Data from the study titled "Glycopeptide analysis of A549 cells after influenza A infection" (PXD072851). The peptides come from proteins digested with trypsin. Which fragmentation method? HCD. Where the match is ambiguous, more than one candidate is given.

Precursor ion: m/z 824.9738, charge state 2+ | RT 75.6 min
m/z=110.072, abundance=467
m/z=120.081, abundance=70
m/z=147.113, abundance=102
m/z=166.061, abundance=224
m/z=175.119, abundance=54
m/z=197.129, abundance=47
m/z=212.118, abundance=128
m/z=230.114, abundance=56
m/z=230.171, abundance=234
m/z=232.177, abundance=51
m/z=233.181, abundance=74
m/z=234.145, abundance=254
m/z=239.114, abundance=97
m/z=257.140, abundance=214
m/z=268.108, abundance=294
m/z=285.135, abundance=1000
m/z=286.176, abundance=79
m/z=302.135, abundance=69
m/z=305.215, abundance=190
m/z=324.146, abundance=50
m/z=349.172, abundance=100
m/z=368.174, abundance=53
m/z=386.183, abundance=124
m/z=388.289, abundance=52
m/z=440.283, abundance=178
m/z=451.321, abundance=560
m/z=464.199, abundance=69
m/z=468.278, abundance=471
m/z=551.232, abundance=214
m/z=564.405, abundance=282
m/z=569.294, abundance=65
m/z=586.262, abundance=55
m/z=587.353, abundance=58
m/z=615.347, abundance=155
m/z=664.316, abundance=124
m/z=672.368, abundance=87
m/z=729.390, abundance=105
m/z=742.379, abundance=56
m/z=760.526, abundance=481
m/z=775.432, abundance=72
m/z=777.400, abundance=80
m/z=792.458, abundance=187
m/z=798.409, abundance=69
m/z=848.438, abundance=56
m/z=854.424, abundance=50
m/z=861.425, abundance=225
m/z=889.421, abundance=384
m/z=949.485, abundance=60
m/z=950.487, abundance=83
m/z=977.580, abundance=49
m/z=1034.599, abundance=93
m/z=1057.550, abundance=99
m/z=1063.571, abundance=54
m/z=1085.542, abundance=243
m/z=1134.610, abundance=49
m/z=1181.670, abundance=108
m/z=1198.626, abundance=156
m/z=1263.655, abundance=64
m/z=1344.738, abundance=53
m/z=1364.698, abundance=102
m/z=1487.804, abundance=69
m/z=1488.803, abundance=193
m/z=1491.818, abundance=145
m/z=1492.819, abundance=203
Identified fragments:
451.321 y(1) +K[+304.2071]
564.405 y(2) +I
760.526 y(4) +PV
977.580 y(6) +GC[+57.0215]
1034.599 y(7) +G
1181.670 y(8) +F
468.278 b(1) +[+304.2071]-Y
615.347 b(2) +F
672.368 b(3) +G
729.390 b(4) +G
889.421 b(5) +C[+57.0215]
1085.542 b(7) +PV
1198.626 b(8) +I
440.283 a(1)
587.353 a(2)
861.425 a(5)
1057.550 a(7)
120.081 immonium F
305.215 intact tag
Assignment: [+304.2071]-YFGGC[+57.0215]PVIK[+304.2071]
ID confidence: high
Calculated mass: 1647.9304 Da
Intensity explained: 40%
Backbone bonds with an ion: 7 of 8
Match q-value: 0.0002
Protein match: ATP-dependent RNA helicase DHX30 (DHX30, Q7L2E3)
Position in protein: 602-610
Observed mass: 1647.933 Da
Residues whose order the peaks leave open: P6-V7